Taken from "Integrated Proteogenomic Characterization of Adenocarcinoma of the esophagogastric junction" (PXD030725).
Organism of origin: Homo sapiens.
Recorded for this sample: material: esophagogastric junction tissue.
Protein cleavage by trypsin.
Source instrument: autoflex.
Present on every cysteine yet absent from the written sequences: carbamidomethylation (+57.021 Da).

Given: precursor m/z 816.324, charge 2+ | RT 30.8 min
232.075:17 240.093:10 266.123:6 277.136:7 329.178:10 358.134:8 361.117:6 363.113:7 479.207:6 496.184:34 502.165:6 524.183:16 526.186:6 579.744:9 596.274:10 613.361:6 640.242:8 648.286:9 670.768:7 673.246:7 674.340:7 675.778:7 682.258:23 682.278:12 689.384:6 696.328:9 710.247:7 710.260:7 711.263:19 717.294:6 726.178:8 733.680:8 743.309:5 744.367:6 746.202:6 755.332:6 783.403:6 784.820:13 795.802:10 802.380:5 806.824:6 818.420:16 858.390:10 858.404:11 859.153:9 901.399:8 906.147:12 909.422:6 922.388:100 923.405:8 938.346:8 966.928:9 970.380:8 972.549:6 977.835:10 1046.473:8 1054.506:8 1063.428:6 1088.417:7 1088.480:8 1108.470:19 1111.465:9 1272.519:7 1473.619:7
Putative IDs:
1. CAEYWPSM(ox)EEGTR (highly likely)
Molecular formula: C68H98N18O25S2 | Calculated mass: 1630.6392 Da | Share of listed intensity explained: 31% | Backbone bonds with an ion: 4 of 12 | Source protein: Receptor-type tyrosine-protein phosphatase C (PTPRC, P08575)
Fragment assignments: 922.388 y8 | 1108.470 y9 +W | 232.075 b2 +CA | 361.117 b3 +E | 524.183 b4 +Y | 710.260 b5 +W | 858.390 y8-CH4SO | 496.184 a4